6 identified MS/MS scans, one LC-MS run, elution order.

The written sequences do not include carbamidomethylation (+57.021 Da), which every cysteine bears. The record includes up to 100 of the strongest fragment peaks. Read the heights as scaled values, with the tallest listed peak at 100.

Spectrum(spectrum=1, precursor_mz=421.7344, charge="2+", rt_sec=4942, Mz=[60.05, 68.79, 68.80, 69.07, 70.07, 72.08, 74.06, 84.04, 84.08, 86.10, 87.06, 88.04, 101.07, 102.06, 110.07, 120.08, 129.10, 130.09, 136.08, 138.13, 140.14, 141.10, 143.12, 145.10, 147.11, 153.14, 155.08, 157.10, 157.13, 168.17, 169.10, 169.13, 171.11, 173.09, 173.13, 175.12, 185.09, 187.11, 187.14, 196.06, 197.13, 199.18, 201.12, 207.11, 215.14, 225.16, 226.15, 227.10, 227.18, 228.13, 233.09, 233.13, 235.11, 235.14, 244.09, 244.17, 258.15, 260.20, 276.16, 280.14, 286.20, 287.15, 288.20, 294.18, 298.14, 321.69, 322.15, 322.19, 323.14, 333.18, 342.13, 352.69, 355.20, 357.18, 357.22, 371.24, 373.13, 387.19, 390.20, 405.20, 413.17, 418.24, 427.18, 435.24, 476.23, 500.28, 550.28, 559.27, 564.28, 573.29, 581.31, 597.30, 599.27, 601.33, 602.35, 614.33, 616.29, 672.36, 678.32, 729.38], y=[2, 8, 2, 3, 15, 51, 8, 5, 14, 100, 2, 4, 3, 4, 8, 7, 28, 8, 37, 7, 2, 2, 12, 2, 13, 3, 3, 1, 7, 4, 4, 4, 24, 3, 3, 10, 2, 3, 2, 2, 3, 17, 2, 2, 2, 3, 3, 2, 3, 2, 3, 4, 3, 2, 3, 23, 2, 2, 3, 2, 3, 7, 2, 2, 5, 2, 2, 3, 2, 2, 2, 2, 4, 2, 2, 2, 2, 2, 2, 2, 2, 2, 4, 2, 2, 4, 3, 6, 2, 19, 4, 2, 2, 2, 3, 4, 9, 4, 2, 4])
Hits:
1. ILNEEPK (98%)
Theoretical neutral mass: 841.4545 Da
From protein: Rhodopsin kinase grk7a (grk7a, Q49HM9)
Taxon: Danio rerio
Ions assigned: y1 147.11, y2 244.17, y5 616.29, y6 729.38, b2 227.18, y1-H2O 129.10, y1-NH3 130.09, y2-H2O 226.15, y3-H2O 355.20, y5-NH3 599.27, a2 199.18, internal LNE 357.18, internal NEE 373.13, immonium P 70.07, immonium E-H2O 84.04, immonium K-NH3 84.08, immonium L/I 86.10, immonium N 87.06, immonium E 102.06

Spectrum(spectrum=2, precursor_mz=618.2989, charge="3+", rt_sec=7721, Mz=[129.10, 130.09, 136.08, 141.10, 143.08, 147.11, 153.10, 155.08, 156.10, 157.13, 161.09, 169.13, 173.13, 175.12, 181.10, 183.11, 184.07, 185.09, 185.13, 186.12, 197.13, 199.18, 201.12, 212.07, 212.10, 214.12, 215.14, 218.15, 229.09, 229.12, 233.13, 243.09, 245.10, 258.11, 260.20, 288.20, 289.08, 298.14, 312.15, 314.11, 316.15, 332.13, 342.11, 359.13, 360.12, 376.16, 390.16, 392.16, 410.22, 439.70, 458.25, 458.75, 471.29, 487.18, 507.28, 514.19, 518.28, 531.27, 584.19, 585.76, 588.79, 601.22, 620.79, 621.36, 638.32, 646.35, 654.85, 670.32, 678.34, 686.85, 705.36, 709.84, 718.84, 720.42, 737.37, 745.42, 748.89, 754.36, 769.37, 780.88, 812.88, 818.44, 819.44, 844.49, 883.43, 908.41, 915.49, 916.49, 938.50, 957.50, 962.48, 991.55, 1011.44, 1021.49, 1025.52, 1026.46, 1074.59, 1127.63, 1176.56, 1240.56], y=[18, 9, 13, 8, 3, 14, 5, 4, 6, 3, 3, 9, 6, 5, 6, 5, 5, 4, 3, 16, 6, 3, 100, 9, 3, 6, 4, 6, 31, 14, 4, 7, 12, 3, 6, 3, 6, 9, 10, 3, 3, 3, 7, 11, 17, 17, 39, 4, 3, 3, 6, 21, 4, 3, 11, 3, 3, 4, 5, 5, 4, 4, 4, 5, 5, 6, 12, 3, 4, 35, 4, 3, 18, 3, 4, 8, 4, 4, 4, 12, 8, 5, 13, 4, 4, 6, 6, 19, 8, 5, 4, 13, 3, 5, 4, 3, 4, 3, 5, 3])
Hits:
1. DISTPVDVSNRDM(+15.99)M(+15.99)LK (99%)
Theoretical neutral mass: 1851.8706 Da
From protein: T-complex protein 1 subunit gamma (cct3, Q8JHI7)
Taxon: Danio rerio
Ions assigned: y1 147.11, y2 260.20, y8 1026.46, y10 1240.56, y10++ 620.79, y11++ 670.32, y12++ 718.84, y13++ 769.37, y14++ 812.88, b2 229.12, b3 316.15, y1-H2O 129.10, y1-NH3 130.09, y8-CH4SO 962.48, y10-CH4SO 1176.56, y10-CH4SO++ 588.79, y11-CH4SO++ 638.32, y12-CH4SO++ 686.85, y12-H2O++ 709.84, y13-CH4SO++ 737.37, y14-CH4SO++ 780.88, b3-H2O 298.14, a2 201.12, internal PVD 312.15
Likely also present: PM(+15.99)FVVNTNVAK/2 at m/z 618.33, with y2 218.15, b2 245.10, b3 392.16, y6 646.35, y7 745.42, y8 844.49, y9 991.55

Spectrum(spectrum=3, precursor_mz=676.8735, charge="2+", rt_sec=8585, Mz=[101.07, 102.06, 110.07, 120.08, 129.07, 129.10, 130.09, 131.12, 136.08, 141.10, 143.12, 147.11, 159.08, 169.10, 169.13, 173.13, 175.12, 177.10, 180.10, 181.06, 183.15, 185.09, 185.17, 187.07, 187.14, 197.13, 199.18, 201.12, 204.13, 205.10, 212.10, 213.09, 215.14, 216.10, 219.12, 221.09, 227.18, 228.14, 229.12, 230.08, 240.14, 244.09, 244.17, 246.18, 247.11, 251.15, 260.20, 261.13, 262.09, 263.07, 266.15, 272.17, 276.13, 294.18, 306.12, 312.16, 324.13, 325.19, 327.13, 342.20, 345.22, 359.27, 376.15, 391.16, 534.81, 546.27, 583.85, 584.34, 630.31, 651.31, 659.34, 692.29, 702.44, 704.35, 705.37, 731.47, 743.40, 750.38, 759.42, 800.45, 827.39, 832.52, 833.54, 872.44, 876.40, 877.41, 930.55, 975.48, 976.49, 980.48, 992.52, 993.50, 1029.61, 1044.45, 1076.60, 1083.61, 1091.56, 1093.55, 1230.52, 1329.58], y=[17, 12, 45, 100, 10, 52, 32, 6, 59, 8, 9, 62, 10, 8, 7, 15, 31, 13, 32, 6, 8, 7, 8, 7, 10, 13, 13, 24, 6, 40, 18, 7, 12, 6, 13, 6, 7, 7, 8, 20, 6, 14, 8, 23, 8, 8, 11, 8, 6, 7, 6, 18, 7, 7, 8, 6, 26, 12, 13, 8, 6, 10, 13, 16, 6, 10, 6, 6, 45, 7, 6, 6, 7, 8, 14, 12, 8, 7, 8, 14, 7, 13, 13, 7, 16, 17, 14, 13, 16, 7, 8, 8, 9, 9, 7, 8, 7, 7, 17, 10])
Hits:
1. EGHVEVVTELIK (99%)
Theoretical neutral mass: 1351.7347 Da
From protein: Ankyrin-3 isoform X1 (ank3b, A0AC58GX00)
Taxon: Danio rerio
Ions assigned: y1 147.11, y2 260.20, y6 702.44, y8 930.55, y9 1029.61, y10++ 583.85, b2 187.07, b3 324.13, b6 651.31, b7 750.38, b9 980.48, b10 1093.55, y1-H2O 129.10, y1-NH3 130.09, b3-H2O 306.12, a1 102.06, a2 159.08, immonium H 110.07, y10++ iso1 584.34
Likely also present: DLM(+15.99)VGDEASELR/2 at m/z 675.81, with y1 175.12, b2 229.12, b3 376.15, y6 704.35, y8 876.40, y9 975.48

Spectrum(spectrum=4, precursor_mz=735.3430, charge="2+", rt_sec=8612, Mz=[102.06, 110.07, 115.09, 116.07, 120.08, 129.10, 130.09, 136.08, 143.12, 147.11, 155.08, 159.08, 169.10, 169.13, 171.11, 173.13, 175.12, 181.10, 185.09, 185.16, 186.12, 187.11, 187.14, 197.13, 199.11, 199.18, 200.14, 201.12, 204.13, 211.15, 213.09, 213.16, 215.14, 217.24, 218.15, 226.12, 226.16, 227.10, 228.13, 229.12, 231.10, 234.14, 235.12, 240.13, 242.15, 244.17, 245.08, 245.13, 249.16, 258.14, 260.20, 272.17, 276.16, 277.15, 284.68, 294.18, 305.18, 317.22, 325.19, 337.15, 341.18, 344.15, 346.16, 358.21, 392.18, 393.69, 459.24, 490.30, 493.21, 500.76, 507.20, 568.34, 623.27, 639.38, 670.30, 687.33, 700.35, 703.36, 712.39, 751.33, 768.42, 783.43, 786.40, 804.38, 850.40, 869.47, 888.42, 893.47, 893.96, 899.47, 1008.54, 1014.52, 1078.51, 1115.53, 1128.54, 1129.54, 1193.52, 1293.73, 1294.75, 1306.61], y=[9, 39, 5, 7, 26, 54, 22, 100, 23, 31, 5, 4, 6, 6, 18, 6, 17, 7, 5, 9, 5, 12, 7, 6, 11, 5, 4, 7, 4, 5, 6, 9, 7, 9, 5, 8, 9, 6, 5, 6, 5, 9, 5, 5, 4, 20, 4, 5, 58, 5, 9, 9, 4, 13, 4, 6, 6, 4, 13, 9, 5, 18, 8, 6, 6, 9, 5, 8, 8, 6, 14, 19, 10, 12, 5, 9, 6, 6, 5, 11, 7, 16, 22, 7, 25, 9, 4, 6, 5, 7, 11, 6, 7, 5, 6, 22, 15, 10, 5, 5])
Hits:
1. YLDDIVQEM(+15.99)EAK (99%)
Theoretical neutral mass: 1468.6756 Da
From protein: Nucleoprotein TPR (tprb, Q5RI09)
Taxon: Danio rerio
Ions assigned: y1 147.11, y2 218.15, y5 623.27, y6 751.33, y7 850.40, y9 1078.51, y11 1306.61, b2 277.15, b3 392.18, b4 507.20, y1-H2O 129.10, y1-NH3 130.09, y2-H2O 200.14, y2-NH3 201.12, y6-CH4SO 687.33, y7-CH4SO 786.40, y10-CH4SO 1129.54, a2 249.16, internal LDD 344.15, immonium E 102.06, immonium Y 136.08

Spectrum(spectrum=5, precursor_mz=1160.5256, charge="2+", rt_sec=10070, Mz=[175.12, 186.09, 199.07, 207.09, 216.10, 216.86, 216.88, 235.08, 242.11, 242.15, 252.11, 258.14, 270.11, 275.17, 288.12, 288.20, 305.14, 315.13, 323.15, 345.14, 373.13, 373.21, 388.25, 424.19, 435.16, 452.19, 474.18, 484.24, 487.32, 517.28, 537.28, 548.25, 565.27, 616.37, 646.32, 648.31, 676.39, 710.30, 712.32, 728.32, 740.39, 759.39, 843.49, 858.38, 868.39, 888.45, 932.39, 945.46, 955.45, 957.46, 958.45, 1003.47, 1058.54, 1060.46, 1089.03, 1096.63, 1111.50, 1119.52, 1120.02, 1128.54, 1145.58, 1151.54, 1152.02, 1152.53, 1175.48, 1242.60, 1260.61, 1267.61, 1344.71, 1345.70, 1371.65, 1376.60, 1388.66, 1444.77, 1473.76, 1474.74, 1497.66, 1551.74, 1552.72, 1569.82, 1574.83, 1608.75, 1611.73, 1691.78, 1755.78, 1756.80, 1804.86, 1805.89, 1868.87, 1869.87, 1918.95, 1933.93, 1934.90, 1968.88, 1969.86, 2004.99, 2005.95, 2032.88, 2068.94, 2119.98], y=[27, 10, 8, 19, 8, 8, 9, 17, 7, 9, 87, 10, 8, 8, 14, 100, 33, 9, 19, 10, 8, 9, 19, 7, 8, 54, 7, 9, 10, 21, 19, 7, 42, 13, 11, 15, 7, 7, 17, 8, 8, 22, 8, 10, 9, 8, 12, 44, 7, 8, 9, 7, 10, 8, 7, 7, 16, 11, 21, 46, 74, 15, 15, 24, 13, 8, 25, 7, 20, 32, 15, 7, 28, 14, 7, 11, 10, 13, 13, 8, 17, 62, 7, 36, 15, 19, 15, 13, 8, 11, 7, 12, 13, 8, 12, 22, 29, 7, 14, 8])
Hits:
1. HNAEIM(+15.99)GYQDSIGELENDLR (98%)
Theoretical neutral mass: 2319.0437 Da
From protein: Internexin neuronal intermediate filament protein, alpha b (inab, F1Q8F1)
Taxon: Danio rerio
Ions assigned: y1 175.12, y2 288.20, y4 517.28, y5 646.32, y6 759.39, y7 888.45, y8 945.46, y9 1058.54, y10 1145.58, y11 1260.61, y12 1388.66, y13 1551.74, y14 1608.75, y15 1755.78, y16 1868.87, y18 2068.94, b2 252.11, b3 323.15, b4 452.19, b5 565.27, b6 712.32, b8 932.39, b9 1060.46, b10 1175.48, b18 2032.88, y10-NH3 1128.54, y11-H2O 1242.60, y12-NH3 1371.65, y15-CH4SO 1691.78, b2-NH3 235.08, b3-H2O 305.14, b4-NH3 435.16, b5-NH3 548.25, b6-CH4SO 648.31, b8-CH4SO 868.39, b14-CH4SO 1497.66, a4 424.19, a5 537.28, prec-H2O++ 1151.54, prec-NH3++ 1152.02, internal NA 186.09, internal SIG 258.14, internal NAE 315.13, prec-NH3++ iso1 1152.53, y16 iso1 1869.87
Likely also present: ESALTNEEVGSDLEQVEVLQK/2 at m/z 1159.08, with y2 275.17, b3 288.12, y3 388.25, y4 487.32, y5 616.37, y7 843.49, y12 1344.71

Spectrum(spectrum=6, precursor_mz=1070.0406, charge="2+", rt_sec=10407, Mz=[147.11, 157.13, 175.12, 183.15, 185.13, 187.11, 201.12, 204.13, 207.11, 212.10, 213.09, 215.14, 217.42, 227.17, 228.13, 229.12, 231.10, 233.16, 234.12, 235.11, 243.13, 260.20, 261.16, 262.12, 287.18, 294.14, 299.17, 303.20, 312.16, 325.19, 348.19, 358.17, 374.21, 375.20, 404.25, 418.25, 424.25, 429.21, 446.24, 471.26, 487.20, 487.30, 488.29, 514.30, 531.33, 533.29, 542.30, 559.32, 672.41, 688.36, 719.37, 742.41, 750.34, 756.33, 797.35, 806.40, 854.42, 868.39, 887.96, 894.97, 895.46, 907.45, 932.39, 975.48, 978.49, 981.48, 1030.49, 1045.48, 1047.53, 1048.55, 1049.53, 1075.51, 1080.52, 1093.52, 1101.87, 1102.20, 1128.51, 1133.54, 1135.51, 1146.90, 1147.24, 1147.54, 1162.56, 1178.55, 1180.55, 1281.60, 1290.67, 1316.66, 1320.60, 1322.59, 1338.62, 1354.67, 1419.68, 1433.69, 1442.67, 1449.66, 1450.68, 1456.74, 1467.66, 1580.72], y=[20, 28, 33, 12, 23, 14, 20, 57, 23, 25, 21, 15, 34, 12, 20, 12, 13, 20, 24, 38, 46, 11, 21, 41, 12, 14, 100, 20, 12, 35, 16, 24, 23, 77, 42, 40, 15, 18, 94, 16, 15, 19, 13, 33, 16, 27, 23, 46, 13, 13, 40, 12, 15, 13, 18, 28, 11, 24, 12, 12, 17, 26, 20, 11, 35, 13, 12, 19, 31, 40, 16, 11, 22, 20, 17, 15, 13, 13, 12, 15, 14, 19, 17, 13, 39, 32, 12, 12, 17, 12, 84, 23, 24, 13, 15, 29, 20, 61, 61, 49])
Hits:
1. AINFLLEGTSDATSWETVGK (90%)
Theoretical neutral mass: 2138.0532 Da
From protein: Ubiquitin-associated protein 2a isoform X1 (ubap2a, A0A8M6Z3P0)
Taxon: Danio rerio
Ions assigned: y1 147.11, y2 204.13, y3 303.20, y4 404.25, y5 533.29, y6 719.37, y7 806.40, y8 907.45, y9 978.49, y10 1093.52, y11 1180.55, y12 1281.60, y13 1338.62, y14 1467.66, b2 185.13, b3 299.17, b4 446.24, b5 559.32, b6 672.41, y2-NH3 187.11, y10-H2O 1075.51, y13-H2O 1320.60, y14-H2O 1449.66, b4-NH3 429.21, b5-NH3 542.30, a2 157.13, a4 418.25, a5 531.33, internal TV 201.12, internal ET-H2O 213.09, internal LE-CO 215.14, internal LL 227.17, internal IN 228.13, internal ET 231.10, internal FL-CO 233.16, internal NF-CO 234.12, internal LE 243.13, internal FL 261.16, internal NF 262.12, internal INF 375.20, internal INFL 488.29

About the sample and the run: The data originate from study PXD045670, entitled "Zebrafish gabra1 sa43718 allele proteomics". The sample was sourced from Danio rerio. Proteomics of whole brain homogenates from zebrafish larvae carrying the gabra1 sa43718 nonsense allele compared with wildtype siblings. Pools of nine brains per genotype with two biological replicates were analysed to find proteins with abnormal expression after loss of gabra1 function. The sample: material: whole brain homogenate. The protease used was trypsin. Instrument for these spectra: Q Exactive.